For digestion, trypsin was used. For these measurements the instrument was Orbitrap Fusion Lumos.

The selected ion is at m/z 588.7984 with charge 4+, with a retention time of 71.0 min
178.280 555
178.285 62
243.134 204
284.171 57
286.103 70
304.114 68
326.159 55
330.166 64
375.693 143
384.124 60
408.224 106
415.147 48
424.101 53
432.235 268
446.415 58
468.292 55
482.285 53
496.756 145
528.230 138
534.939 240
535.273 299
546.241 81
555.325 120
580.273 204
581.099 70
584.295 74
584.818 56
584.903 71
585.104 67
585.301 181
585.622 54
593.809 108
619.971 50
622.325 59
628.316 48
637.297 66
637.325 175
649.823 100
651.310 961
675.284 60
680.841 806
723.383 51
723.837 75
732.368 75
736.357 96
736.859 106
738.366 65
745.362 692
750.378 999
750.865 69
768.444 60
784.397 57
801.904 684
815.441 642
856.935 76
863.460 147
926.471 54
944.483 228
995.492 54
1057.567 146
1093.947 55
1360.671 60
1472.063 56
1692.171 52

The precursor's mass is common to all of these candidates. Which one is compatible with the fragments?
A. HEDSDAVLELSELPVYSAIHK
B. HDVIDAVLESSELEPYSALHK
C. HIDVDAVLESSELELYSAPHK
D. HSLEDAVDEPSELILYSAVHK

B fits best.

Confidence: 0.99
Assigned peaks: 284.17 [y2], 468.29 [y4], 555.33 [y5], 815.44 [y7], 408.22 [y7²⁺], 944.48 [y8], 1057.57 [y9], 593.81 [y10²⁺], 637.33 [y11²⁺], 1360.67 [y12], 680.84 [y12²⁺], 745.36 [y13²⁺], 801.90 [y14²⁺], 534.94 [y14³⁺], 580.27 [b5], 651.31 [b6], 326.16 [b6²⁺], 750.38 [b7], 375.69 [b7²⁺], 863.46 [b8], 432.24 [b8²⁺], 496.76 [b9²⁺], 926.47 [y8-H2O], 585.30 [y10-NH3²⁺], 628.32 [y11-H2O²⁺], 736.36 [y13-H2O²⁺], 732.37 [b7-H2O], 584.30 [precursor-H2O⁴⁺], 243.13 [internal LE], 286.10 [internal ESS-H2O], 304.11 [internal ESS], 330.17 [internal LES], 535.27 [y14³⁺ 13C], 736.86 [y13-H2O²⁺ 13C]